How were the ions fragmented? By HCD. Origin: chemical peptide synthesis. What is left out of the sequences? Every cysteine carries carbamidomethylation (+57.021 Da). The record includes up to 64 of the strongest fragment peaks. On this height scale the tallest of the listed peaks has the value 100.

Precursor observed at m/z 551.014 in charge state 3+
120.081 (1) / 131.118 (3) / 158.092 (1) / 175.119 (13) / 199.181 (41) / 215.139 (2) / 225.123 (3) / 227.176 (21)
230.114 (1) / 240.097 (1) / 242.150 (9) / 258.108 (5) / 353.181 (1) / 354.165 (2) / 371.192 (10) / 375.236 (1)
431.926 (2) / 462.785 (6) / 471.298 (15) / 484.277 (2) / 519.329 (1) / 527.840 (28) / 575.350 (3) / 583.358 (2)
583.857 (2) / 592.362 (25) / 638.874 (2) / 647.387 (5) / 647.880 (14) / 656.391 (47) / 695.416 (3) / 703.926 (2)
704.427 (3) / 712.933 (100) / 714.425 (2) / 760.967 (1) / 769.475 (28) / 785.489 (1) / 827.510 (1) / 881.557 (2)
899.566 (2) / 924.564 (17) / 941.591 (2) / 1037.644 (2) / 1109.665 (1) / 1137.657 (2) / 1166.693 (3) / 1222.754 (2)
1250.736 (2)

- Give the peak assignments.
  y1 +R 175.119; y3 +SL 375.236; y5 +SI 575.350; y8 +PIR 941.591; y8²⁺ 471.298; y9²⁺ +I 527.840; y10²⁺ +E 592.362; y11²⁺ +Q 656.391; y12²⁺ +L 712.933; y13²⁺ +L 769.475; b2 +IL 227.176; y1-NH3 158.092; y6-NH3 714.425; y7-NH3 827.510; y8-NH3 924.564; y8-NH3²⁺ 462.785; y9-NH3 1037.644; y9-NH3²⁺ 519.329; y10-NH3 1166.693; y10-H2O²⁺ 583.358; y11-H2O²⁺ 647.387; y11-NH3²⁺ 647.880; y12-H2O²⁺ 703.926; y13-NH3²⁺ 760.967; a2 199.181; int(QE-CO) 230.114; int(QE-H2O) 240.097; int(LQ) 242.150; int(QE) 258.108; int(LQE-H2O) 353.181; int(LQE) 371.192; int(LLQE) 484.277; y10-H2O²⁺ 13C 583.857; y12-H2O²⁺ 13C 704.427

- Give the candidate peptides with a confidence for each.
  ILLQEIPIRSISLR [near certain]